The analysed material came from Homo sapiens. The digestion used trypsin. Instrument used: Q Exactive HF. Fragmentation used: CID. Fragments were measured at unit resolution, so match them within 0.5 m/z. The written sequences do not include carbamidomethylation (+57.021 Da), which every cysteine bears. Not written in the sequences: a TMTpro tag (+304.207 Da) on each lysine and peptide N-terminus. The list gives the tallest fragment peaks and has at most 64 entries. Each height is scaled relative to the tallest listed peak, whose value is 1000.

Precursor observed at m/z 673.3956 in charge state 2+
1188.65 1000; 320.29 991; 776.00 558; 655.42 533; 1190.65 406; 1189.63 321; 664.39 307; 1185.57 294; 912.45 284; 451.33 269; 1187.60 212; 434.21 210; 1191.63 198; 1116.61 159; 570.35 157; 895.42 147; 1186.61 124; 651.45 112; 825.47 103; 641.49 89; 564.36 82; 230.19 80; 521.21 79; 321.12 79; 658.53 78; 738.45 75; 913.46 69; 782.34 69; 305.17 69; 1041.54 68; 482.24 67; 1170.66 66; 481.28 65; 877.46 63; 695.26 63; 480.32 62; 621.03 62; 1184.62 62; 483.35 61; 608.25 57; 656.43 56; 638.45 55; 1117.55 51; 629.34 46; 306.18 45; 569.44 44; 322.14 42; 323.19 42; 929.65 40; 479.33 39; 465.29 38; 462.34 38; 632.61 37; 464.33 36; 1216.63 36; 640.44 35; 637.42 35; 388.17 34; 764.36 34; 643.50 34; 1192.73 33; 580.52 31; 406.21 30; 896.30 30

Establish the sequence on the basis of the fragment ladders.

The precursor appears at m/z 673.3956 with charge 2+; its neutral mass is 1344.777 Da.

Series: y; read from: C-terminus; start: water plus a proton (19.018):
y1 451.33: +432.31 = K(+304.21)
y2 564.36: +113.03 = L/I
y3 651.45: +87.09 = S
y4 738.45: +87.00 = S
y5 825.47: +87.02 = S
y6 912.45: +86.98 = S
Delta mass, final y ion to intact peptide (MH+): 433.33 = E with the terminal +304.21

Stepping through the b ions from the N-terminus, beginning from a proton (1.007):
b1 434.21: +433.20 = E with the terminal +304.21
b2 521.21: +87.00 = S
b3 608.25: +87.04 = S
b4 695.26: +87.01 = S
b5 782.34: +87.08 = S
b6 895.42: +113.08 = L/I
Spacing between the final b ion and MH+ minus water: 432.35 = K(+304.21)

Peptide matched to the spectrum: ESSSSLK, computed mass 1344.775 Da. The mass differences alone cannot distinguish L from I.

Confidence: 99%
Assigned peaks: {"664.39": "parent-H2O++", "912.45": "y6+", "451.33": "y1+", "434.21": "b1+", "895.42": "b6+", "651.45": "y3+", "825.47": "y5+", "564.36": "y2+", "521.21": "b2+", "738.45": "y4+", "913.46": "y6+ M+1", "782.34": "b5+", "877.46": "b6-H2O+", "695.26": "b4+", "608.25": "b3+", "764.36": "b5-H2O+", "406.21": "a1+", "896.30": "b6+ M+1"}